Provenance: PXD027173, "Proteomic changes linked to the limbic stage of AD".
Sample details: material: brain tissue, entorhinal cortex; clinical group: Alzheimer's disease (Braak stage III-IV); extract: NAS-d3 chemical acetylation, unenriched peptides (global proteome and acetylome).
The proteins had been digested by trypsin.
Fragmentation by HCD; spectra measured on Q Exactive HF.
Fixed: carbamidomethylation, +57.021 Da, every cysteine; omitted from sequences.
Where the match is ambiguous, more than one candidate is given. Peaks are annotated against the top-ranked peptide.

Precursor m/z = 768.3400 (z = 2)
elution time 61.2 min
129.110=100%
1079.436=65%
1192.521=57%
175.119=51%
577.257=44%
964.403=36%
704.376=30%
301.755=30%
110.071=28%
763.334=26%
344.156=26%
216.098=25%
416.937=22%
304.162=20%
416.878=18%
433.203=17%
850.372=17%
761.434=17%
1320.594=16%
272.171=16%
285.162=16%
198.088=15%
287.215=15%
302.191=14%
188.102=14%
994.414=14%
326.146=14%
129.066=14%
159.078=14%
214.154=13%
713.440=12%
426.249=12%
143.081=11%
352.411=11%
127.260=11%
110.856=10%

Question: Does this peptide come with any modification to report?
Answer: No, nothing to report.

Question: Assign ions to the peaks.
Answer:
175.12	y1 +R
304.16	y2 +E
433.20	y3 +E
577.26	y5 +GS
763.33	y6 +W
850.37	y7 +S
964.40	y8 +N
1079.44	y9 +D
1192.52	y10 +I
216.10	b2 +NT
344.16	b3 +Q
198.09	b2-H2O
326.15	b3-H2O
188.10	a2

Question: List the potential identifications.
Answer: NTQIDNSWGSEER (prob. 99%)

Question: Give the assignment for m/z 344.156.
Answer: What appears at m/z 344.156 is b3, namely the first 3 residues (NTQ), charge 1+.

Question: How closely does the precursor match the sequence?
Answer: Calculated m/z 768.3397 implies an error of +0.4 ppm.

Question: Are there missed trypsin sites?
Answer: None.

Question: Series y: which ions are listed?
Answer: y1, y2, y3, y5, y6, y7, y8, y9 and y10.